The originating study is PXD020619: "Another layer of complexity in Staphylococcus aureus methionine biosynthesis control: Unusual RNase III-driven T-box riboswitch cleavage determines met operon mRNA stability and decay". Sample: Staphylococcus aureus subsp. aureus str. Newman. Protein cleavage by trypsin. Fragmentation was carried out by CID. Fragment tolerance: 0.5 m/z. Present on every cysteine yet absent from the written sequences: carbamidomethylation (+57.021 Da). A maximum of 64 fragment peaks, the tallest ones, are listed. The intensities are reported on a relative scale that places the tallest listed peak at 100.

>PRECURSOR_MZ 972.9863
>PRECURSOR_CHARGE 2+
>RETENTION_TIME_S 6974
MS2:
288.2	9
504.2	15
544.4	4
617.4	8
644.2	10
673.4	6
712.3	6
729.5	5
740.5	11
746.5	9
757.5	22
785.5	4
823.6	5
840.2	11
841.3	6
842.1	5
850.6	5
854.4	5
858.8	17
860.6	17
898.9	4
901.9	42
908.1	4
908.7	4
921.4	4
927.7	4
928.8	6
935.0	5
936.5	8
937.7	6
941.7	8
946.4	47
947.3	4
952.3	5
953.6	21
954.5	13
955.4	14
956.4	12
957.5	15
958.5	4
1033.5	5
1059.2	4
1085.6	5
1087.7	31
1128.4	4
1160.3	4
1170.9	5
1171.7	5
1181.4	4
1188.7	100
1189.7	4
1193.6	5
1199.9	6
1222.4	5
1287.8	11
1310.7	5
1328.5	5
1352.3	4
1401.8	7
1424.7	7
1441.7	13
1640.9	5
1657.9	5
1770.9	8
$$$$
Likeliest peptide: IDWENVTINNEITDIR - confident
Modified residues: none
Mass error: -0.4 ppm
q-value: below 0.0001
From protein: MutT domain containing protein (NWMN_0431, A0A0H3KEH0)
Residues: 92-107
Peaks accounted for: 1188.7 is y10; 1087.7 is y9; 757.5 is b6; 953.6 is b8-H2O; 860.6 is y7; 957.5 is y8-NH3; 504.2 is y4; 1441.7 is b12; 740.5 is b6-NH3; 1287.8 is y11; 644.2 is y11^2; 288.2 is y2; 746.5 is y6; 617.4 is y5; 1770.9 is b15; 1401.8 is y12; 1424.7 is b12-NH3; 1085.6 is b9; 1640.9 is b14-NH3; 1657.9 is b14; 1310.7 is b11-H2O; 544.4 is b4; 1189.7 is y10 M+1; 958.5 is y8-NH3 M+1